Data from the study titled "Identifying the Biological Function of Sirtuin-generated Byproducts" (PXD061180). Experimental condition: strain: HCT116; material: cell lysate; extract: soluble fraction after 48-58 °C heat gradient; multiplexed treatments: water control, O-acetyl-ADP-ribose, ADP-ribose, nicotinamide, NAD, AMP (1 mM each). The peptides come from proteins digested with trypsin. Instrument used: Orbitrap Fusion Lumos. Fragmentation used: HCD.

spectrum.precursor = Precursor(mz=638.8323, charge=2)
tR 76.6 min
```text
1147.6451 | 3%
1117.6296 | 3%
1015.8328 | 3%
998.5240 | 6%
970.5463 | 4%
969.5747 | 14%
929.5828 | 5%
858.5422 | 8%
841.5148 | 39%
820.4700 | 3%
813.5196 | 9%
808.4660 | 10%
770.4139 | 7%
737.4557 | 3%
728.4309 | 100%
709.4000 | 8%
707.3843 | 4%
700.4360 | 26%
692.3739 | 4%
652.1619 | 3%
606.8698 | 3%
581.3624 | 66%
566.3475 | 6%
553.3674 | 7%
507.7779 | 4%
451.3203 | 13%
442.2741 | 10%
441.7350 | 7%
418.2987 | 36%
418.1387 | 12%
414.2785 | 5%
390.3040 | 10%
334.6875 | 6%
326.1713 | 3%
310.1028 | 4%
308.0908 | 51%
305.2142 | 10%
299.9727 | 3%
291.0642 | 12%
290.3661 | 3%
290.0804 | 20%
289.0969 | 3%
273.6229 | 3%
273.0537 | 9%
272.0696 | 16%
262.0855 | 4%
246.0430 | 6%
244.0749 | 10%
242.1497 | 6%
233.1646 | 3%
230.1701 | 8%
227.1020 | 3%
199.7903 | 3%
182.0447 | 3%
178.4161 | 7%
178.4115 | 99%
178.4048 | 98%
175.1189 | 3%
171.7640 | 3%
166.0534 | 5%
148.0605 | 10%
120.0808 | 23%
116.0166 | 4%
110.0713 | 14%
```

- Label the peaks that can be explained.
  y1 +E (148.0605); y2 +C[Carbamidomethyl] (308.0908); b1 +[TMTpro]-L (418.2987); b2 +Y (581.3624); b3 +F (728.4309); b4 +L (841.5148); b5 +Q (969.5747); y2-H2O (290.0804); y3-H2O (418.1387); a1 (390.3040); a2 (553.3674); a3 (700.4360); a4 (813.5196); int(LQ) (242.1497); int(QC[Carbamidomethyl]) (289.0969); imm(F) (120.0808); tag ion (305.2142)

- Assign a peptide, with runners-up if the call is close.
  [TMTpro]-LYFLQC[Carbamidomethyl]E
Probability: 0.99

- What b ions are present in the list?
  b1, b2, b3, b4 and b5.